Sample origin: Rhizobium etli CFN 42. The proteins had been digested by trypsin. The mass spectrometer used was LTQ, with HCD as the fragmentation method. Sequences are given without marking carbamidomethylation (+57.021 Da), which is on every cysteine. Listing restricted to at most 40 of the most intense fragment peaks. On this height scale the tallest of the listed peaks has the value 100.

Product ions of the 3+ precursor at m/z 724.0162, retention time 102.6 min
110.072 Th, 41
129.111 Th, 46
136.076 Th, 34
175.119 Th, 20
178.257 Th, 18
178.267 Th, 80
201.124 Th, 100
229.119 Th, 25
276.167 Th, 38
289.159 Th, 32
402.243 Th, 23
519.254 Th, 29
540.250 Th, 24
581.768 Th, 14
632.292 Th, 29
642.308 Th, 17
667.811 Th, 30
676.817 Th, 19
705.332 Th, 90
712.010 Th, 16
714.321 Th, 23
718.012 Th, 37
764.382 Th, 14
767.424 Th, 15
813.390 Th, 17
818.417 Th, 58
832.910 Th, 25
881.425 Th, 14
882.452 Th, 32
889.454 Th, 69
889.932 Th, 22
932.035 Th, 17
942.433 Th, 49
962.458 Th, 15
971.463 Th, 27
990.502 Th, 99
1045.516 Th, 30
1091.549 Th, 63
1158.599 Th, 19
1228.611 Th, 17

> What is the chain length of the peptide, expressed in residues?
18 amino acid residues.

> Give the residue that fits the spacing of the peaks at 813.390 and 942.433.
Spacing 129.043 -> glutamate (E), residue mass 129.043.

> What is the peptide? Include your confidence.
DIYNHAVEHTTAIWNETR
How sure: 99%

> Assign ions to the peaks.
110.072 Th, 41 [immonium H]
129.111 Th, 46 [unknown]
136.076 Th, 34 [immonium Y]
175.119 Th, 20 [y1]
178.257 Th, 18 [unknown]
178.267 Th, 80 [unknown]
201.124 Th, 100 [a2]
229.119 Th, 25 [b2]
276.167 Th, 38 [y2]
289.159 Th, 32 [unknown]
402.243 Th, 23 [unknown]
519.254 Th, 29 [y4]
540.250 Th, 24 [b9^2]
581.768 Th, 14 [b10-18^2]
632.292 Th, 29 [b11-18^2]
642.308 Th, 17 [unknown]
667.811 Th, 30 [b12-18^2]
676.817 Th, 19 [b12^2]
705.332 Th, 90 [y5]
712.010 Th, 16 [unknown]
714.321 Th, 23 [b6]
718.012 Th, 37 [parent-18^3]
764.382 Th, 14 [y13^2]
767.424 Th, 15 [unknown]
813.390 Th, 17 [b7]
818.417 Th, 58 [y6]
832.910 Th, 25 [y14^2]
881.425 Th, 14 [y15-17^2]
882.452 Th, 32 [unknown]
889.454 Th, 69 [y7]
889.932 Th, 22 [y15^2]
932.035 Th, 17 [unknown]
942.433 Th, 49 [b8]
962.458 Th, 15 [y16-18^2]
971.463 Th, 27 [y16^2]
990.502 Th, 99 [y8]
1045.516 Th, 30 [unknown]
1091.549 Th, 63 [y9]
1158.599 Th, 19 [unknown]
1228.611 Th, 17 [y10]